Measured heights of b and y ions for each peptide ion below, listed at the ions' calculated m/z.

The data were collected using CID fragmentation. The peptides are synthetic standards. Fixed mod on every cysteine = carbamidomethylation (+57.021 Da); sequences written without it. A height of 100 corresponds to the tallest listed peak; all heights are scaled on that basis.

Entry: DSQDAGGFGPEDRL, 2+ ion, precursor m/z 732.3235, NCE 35
<pre>
288.203 | 6 y2
331.125 | 3 b3
403.230 | 10 y3
417.211 | 2 y7++
446.152 | 8 b4
474.233 | 2 y9++
509.751 | 2 y10++
517.189 | 17 b5
532.273 | 2 y4
567.265 | 4 y11++
574.210 | 10 b6
629.325 | 32 y5
631.232 | 27 b7
666.776 | 54 b13++
674.810 | 12 y13++
686.347 | 100 y6
778.300 | 38 b8
833.415 | 25 y7
835.322 | 18 b9
890.437 | 35 y8
932.374 | 4 b10
947.458 | 81 y9
1018.495 | 27 y10
1061.417 | 6 b11
1133.522 | 21 y11
1176.444 | 4 b12
1261.581 | 1 y12
</pre>

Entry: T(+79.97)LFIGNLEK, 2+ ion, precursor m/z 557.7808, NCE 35
<pre>
252.145 | 1 y4++
276.155 | 7 y2
280.656 | 4 y5++
295.105 | 14 b2
337.198 | 2 y6++
389.239 | 7 y3
410.732 | 9 y7++
442.174 | 99 b3
467.274 | 5 y8++
503.282 | 12 y4
612.279 | 2 b5
673.388 | 100 y6
726.322 | 2 b6
820.456 | 45 y7
839.406 | 5 b7
933.540 | 4 y8
968.449 | 8 b8
</pre>

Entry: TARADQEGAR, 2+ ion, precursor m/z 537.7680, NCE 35
<pre>
175.119 | 7 y1
280.643 | 18 y5++
303.178 | 23 y3
329.193 | 4 b3
400.230 | 2 b4
415.194 | 3 b8++
432.220 | 4 y4
450.712 | 2 b9++
451.726 | 3 y8++
487.244 | 3 y9++
515.257 | 100 b5
560.279 | 44 y5
643.316 | 4 b6
675.306 | 5 y6
746.343 | 18 y7
772.358 | 20 b7
829.380 | 3 b8
900.417 | 13 b9
</pre>

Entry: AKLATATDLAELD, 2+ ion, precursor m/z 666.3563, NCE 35
<pre>
200.139 | 1 b2
247.129 | 23 y2
313.223 | 3 b3
376.171 | 7 y3
384.261 | 9 b4
443.256 | 2 b9++
447.209 | 9 y4
478.774 | 1 b10++
485.308 | 15 b5
543.295 | 16 b11++
556.345 | 19 b6
560.293 | 7 y5
599.838 | 100 b12++
630.838 | 2 y12++
657.393 | 23 b7
675.320 | 5 y6
772.420 | 10 b8
776.367 | 14 y7
847.404 | 10 y8
885.504 | 25 b9
948.452 | 15 y9
956.541 | 42 b10
1019.489 | 3 y10
1085.584 | 100 b11
1132.573 | 7 y11
</pre>

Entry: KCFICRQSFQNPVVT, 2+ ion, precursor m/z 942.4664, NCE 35
<pre>
415.255 | 3 y4
678.321 | 1 b10++
735.342 | 10 b11++
783.869 | 5 b12++
833.403 | 38 b13++
865.417 | 4 b6
878.419 | 3 y14++
882.937 | 100 b14++
993.476 | 2 b7
1080.508 | 2 b8
1227.576 | 3 b9
1335.647 | 1 y11
1355.635 | 5 b10
1469.678 | 7 b11
</pre>

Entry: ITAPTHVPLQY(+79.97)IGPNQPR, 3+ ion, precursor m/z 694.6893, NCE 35
<pre>
215.139 | 3 b2
272.172 | 6 y2
306.167 | 8 y5++
334.677 | 4 y6++
383.229 | 1 b4
391.219 | 9 y7++
400.230 | 2 y3
465.774 | 1 b9++
512.734 | 4 y8++
514.273 | 5 y4
529.803 | 9 b10++
576.763 | 6 y9++
611.326 | 59 y5
621.336 | 4 b6
633.306 | 6 y10++
651.318 | 58 b11++
668.347 | 100 y6
681.832 | 19 y11++
707.860 | 8 b12++
720.404 | 7 b7
731.366 | 2 y12++
736.371 | 37 b13++
781.432 | 10 y7
799.896 | 1 y13++
817.457 | 2 b8
841.919 | 3 b15++
850.419 | 3 y14++
898.946 | 51 y15++
905.948 | 20 b16++
930.541 | 5 b9
934.464 | 80 y16++
984.988 | 15 y17++
1024.461 | 9 y8
1058.599 | 7 b10
1301.629 | 4 b11
1414.713 | 2 b12
1471.734 | 4 b13
</pre>

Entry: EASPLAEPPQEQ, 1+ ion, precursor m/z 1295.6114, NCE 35
<pre>
501.230 | 6 y4
598.283 | 100 y5
727.326 | 4 y6
795.388 | 17 b8
798.363 | 4 y7
911.447 | 9 y8
1008.500 | 18 y9
1020.500 | 8 b10
1095.532 | 9 y10
1149.542 | 24 b11
</pre>

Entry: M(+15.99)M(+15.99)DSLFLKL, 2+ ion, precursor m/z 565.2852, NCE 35
<pre>
260.197 | 31 y2
260.678 | 3 y4++
295.078 | 7 b2
373.281 | 18 y3
410.105 | 8 b3
491.768 | 6 y8++
497.137 | 4 b4
499.738 | 100 b8++
520.349 | 22 y4
610.221 | 6 b5
633.433 | 5 y5
720.465 | 11 y6
757.290 | 16 b6
835.492 | 22 y7
870.374 | 48 b7
982.528 | 2 y8
998.469 | 5 b8
</pre>

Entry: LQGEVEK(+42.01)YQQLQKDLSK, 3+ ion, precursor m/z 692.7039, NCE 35
<pre>
242.150 | 3 b2
625.841 | 1 y10++
775.415 | 2 y12++
824.949 | 3 y13++
865.441 | 1 b14++
889.470 | 1 y14++
917.981 | 100 y15++
982.010 | 3 y16++
</pre>

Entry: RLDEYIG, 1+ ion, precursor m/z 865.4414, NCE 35
<pre>
270.192 | 5 b2
385.219 | 100 b3
514.262 | 69 b4
596.256 | 1 y5
677.325 | 41 b5
709.340 | 5 y6
790.409 | 73 b6
</pre>

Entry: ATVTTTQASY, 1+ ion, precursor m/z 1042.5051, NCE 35
<pre>
340.150 | 1 y3
373.208 | 3 b4
468.209 | 14 y4
474.256 | 6 b5
569.257 | 18 y5
575.304 | 8 b6
670.304 | 12 y6
703.362 | 41 b7
771.352 | 31 y7
774.399 | 100 b8
861.431 | 70 b9
870.420 | 17 y8
971.468 | 2 y9
</pre>

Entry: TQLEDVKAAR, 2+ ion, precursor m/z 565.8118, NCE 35
<pre>
175.119 | 6 y1
230.114 | 37 b2
246.156 | 5 y2
317.193 | 13 y3
330.195 | 3 y6++
343.198 | 11 b3
394.717 | 3 y7++
443.237 | 1 b8++
445.288 | 21 y4
451.259 | 53 y8++
472.240 | 12 b4
478.756 | 2 b9++
515.288 | 7 y9++
544.357 | 43 y5
587.267 | 8 b5
659.383 | 31 y6
686.336 | 7 b6
788.426 | 60 y7
814.430 | 1 b7
885.468 | 4 b8
901.510 | 100 y8
956.505 | 9 b9
</pre>